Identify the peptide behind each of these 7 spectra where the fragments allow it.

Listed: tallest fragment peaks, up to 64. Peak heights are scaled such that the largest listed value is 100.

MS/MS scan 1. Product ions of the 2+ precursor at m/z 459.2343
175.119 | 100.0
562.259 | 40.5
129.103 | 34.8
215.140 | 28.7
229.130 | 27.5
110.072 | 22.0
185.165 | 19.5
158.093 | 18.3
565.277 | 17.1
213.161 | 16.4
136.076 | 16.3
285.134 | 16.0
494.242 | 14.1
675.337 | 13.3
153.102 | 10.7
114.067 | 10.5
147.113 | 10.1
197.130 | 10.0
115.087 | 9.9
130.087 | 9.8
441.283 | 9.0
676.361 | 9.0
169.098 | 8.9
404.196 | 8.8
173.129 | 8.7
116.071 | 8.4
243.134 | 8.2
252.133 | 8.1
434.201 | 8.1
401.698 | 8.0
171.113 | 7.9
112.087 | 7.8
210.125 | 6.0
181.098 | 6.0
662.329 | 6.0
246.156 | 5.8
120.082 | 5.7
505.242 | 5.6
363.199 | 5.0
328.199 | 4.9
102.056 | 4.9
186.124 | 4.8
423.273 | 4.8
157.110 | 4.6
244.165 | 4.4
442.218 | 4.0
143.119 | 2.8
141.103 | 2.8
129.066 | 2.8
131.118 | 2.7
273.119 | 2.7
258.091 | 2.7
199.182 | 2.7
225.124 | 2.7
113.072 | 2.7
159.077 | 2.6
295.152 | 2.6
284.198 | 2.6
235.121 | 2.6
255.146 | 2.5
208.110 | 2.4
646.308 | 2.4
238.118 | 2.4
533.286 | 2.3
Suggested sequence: ELIGASGDR (confidence 0.80)
Assigned peaks: a1 102.056, imm(R-17) 112.087, y1-18 157.110, y1-17 158.093, y1 175.119, a2 215.140, b2-18 225.124, b2 243.134, y2-17 273.119, int. LIG 284.198, y4 434.201, y5 505.242, y6 562.259, y7 675.337

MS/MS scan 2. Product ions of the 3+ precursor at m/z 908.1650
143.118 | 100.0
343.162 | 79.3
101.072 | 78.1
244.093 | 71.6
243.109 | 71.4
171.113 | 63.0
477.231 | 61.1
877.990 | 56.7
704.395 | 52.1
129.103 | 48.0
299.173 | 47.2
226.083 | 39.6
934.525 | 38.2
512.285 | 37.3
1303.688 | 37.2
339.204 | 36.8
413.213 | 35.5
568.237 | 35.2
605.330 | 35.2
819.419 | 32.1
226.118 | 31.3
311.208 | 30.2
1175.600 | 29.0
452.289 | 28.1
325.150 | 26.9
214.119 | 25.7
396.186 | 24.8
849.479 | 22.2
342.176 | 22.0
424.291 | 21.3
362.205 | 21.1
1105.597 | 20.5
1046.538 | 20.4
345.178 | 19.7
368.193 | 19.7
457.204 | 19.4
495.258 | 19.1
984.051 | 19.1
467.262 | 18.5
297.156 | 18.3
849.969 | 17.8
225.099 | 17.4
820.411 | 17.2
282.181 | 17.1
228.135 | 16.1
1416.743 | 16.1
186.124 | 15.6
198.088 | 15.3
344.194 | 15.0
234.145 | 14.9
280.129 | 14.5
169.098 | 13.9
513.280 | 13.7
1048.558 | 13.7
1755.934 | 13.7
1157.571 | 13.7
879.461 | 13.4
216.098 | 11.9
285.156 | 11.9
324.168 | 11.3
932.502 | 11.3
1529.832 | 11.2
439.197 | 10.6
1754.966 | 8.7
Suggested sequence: unknown

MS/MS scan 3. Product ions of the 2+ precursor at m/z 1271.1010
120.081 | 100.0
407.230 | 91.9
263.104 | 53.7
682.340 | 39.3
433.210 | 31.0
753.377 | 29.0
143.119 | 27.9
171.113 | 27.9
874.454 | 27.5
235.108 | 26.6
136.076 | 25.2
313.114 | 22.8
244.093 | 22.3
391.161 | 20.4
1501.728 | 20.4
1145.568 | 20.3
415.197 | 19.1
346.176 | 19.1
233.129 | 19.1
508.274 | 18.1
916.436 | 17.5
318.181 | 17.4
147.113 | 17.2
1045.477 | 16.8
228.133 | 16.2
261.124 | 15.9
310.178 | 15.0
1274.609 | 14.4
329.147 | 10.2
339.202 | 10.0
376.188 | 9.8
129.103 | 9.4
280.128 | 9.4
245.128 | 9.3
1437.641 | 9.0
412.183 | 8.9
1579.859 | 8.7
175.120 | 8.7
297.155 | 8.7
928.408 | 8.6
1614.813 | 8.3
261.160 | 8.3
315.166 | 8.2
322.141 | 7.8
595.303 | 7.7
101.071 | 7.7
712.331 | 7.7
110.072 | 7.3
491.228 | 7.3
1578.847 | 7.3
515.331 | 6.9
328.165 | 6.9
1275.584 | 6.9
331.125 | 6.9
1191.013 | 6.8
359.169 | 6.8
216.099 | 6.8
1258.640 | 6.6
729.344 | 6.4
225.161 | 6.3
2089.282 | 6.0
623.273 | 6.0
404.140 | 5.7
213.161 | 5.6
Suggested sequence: unassigned

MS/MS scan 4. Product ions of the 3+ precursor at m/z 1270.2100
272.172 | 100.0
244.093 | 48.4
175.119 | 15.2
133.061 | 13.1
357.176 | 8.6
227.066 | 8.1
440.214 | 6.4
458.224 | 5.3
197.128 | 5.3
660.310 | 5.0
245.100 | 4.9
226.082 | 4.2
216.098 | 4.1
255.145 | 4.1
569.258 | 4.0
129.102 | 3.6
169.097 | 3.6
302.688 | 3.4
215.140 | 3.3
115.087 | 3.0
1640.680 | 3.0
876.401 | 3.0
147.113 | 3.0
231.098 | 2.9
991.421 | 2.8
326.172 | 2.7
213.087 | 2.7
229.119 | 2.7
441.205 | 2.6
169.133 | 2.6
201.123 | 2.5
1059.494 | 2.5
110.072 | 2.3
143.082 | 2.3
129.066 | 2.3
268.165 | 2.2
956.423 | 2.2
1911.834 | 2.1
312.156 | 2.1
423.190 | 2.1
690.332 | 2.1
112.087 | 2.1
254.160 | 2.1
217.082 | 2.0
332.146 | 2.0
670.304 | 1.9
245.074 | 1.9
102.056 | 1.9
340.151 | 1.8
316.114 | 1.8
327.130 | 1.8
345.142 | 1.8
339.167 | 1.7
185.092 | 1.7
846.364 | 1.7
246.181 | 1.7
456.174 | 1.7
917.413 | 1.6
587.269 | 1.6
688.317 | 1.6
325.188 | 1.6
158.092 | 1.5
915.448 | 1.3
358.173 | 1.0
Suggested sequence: unidentified

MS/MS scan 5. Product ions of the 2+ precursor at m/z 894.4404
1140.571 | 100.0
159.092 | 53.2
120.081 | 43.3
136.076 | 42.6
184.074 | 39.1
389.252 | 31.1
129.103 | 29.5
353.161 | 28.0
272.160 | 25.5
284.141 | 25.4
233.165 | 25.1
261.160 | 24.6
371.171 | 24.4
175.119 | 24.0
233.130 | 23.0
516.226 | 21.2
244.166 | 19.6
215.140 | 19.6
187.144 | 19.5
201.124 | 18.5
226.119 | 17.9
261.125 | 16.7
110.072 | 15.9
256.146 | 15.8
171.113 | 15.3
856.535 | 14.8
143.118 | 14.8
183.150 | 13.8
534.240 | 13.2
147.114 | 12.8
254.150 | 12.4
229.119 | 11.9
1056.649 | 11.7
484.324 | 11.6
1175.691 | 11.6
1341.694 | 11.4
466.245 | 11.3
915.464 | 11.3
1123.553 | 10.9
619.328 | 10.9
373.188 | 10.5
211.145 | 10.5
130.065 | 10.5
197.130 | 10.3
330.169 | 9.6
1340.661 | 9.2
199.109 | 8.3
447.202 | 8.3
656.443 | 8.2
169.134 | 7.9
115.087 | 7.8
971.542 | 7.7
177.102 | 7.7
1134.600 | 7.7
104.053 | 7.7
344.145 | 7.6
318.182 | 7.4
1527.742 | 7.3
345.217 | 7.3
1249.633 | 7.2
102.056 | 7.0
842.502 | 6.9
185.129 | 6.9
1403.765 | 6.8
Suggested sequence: no peptide assigned

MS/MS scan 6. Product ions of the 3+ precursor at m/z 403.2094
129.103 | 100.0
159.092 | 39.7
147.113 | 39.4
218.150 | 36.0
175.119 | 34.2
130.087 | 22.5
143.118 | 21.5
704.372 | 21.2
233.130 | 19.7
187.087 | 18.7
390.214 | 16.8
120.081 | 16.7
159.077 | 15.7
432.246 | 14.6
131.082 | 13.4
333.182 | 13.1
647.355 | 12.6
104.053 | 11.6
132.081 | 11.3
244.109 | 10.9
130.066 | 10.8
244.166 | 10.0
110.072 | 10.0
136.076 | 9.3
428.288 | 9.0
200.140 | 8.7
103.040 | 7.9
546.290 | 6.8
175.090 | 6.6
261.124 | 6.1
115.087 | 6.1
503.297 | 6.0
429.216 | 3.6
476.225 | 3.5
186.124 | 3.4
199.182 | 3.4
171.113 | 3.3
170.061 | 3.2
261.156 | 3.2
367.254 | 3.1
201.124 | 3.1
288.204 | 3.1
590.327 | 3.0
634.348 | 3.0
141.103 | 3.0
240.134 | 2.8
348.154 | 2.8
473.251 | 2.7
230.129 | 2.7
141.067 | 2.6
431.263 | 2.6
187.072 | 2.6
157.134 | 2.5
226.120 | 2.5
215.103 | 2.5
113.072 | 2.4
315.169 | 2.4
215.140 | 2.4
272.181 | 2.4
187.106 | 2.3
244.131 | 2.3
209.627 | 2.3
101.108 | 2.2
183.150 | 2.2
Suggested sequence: not identified

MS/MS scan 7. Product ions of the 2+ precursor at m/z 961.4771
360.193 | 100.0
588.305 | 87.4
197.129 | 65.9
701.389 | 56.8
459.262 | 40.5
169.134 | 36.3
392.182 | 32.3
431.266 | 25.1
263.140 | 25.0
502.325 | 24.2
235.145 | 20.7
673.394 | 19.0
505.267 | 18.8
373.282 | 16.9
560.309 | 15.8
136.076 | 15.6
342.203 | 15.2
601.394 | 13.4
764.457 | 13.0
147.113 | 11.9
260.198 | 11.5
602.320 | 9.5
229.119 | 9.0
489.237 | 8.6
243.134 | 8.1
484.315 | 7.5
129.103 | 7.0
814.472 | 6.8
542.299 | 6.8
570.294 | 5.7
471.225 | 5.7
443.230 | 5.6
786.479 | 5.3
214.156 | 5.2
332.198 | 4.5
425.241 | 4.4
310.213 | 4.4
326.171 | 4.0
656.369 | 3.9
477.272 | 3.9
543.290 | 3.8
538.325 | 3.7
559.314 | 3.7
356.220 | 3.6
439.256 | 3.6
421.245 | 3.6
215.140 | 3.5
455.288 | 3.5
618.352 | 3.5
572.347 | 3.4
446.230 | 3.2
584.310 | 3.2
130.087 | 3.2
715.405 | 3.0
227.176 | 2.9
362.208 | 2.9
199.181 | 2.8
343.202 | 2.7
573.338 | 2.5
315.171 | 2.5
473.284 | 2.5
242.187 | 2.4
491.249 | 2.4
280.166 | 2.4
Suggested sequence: unidentified

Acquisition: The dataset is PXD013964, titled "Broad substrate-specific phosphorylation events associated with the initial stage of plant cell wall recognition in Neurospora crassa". Sample source (organism): Neurospora crassa. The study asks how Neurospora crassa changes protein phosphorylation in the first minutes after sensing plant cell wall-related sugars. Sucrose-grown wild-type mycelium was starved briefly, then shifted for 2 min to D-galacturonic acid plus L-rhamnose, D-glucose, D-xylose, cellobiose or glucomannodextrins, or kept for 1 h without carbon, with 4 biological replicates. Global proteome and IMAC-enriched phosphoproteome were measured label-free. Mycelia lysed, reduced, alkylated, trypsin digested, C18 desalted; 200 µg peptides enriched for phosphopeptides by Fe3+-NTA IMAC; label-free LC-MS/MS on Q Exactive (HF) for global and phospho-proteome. Protein digestion was performed with trypsin.